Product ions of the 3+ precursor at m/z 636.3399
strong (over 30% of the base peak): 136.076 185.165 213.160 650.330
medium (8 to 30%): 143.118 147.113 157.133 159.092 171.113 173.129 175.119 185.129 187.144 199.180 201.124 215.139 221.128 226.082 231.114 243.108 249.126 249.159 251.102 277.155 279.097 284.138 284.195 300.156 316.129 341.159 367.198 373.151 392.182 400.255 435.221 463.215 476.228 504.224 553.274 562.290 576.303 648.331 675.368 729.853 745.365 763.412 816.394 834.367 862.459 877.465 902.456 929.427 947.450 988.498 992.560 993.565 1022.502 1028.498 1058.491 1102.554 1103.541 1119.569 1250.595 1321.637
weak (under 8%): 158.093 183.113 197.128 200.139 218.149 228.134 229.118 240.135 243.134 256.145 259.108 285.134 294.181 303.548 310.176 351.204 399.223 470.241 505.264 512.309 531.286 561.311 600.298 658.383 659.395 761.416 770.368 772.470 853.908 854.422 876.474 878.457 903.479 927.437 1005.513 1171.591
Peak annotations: {"147.113": "y1 +K", "310.176": "y2 +Y", "367.198": "y3 +G", "553.274": "y4 +W", "650.330": "y5 +P", "763.412": "y6 +L", "877.465": "y7 +N", "1005.513": "y8 +Q", "1119.569": "y9 +N", "213.160": "b2 +LV", "284.195": "b3 +A", "512.309": "b5 +ID", "675.368": "b6 +Y", "988.498": "y8-NH3", "185.165": "a2", "300.156": "internal-AID", "341.159": "internal-PWG", "392.182": "internal-IDY", "399.223": "internal-VAID", "463.215": "internal-AIDY", "504.224": "internal-PWGY", "505.264": "internal-IDYI", "136.076": "imm Y", "159.092": "imm W"}
Ranking:
#1 LVAIDYINQNLPWGYK (confidence 0.99)
Modified residues: none | Theoretical neutral mass: 1905.9989 Da | Mass error: -0.5 ppm | Matched intensity: 42% | Backbone bonds with an ion: 13 of 15 | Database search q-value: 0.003 | Protein match: Alpha-2-HS-glycoprotein (AHSG, P02765) | Protein positions: 42-57

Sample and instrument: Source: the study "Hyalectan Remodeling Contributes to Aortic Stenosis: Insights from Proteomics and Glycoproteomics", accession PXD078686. Origin (species): Homo sapiens. Experimental condition: material: aortic valve leaflet; extract: 4 M guanidine hydrochloride extract (core matrisome), deglycosylated. The proteins underwent trypsin digestion. Mass spectrometer: Q Exactive HF. Fragmentation method: HCD.